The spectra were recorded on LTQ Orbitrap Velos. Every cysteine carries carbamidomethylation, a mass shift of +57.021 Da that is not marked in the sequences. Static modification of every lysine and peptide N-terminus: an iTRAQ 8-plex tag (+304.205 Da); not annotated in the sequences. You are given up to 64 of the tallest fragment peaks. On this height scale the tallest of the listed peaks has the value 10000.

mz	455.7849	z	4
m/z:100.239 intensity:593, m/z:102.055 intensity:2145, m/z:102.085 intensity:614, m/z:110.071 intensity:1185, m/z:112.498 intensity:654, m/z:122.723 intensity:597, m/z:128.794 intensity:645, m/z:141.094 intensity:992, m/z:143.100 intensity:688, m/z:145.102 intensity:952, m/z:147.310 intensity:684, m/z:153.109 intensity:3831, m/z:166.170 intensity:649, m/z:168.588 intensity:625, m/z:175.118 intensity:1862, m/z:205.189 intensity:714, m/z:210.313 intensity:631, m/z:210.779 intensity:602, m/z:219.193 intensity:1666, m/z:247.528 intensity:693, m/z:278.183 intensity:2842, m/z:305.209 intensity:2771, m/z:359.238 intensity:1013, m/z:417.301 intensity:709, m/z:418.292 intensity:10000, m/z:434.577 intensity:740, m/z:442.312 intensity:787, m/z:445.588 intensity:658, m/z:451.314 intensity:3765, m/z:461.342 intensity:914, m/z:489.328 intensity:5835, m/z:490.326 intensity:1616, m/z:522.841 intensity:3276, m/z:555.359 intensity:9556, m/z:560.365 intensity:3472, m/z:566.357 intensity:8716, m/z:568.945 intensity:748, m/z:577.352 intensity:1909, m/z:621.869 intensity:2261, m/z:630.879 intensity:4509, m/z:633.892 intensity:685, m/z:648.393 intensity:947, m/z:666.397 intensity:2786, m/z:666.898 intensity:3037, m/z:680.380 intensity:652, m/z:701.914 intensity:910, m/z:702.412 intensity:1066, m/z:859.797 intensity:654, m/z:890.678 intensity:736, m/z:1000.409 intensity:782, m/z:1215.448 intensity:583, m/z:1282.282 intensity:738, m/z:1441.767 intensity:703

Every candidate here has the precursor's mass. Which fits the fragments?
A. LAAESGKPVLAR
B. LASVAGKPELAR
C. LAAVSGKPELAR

A = LAAESGKPVLAR. Compare the matched b and y ions: 12 for A, 6 for B and 8 for C.

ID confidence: almost certain, 99%
Peak assignments: 102.06 -> imm. E, 175.12 -> y1, 278.18 -> y5(2+), 305.21 -> cleaved tag, 359.24 -> y3, 418.29 -> b1, 461.34 -> a2, 489.33 -> b2, 490.33 -> internal GK, 522.84 -> y7(2+), 555.36 -> y5, 560.37 -> b3, 566.36 -> y8(2+), 577.35 -> internal SGK, 621.87 -> y9-H2O(2+), 630.88 -> y9(2+), 666.40 -> y10(2+), 666.90 -> y10(2+) isotope, 701.91 -> y11(2+), 702.41 -> y11(2+) isotope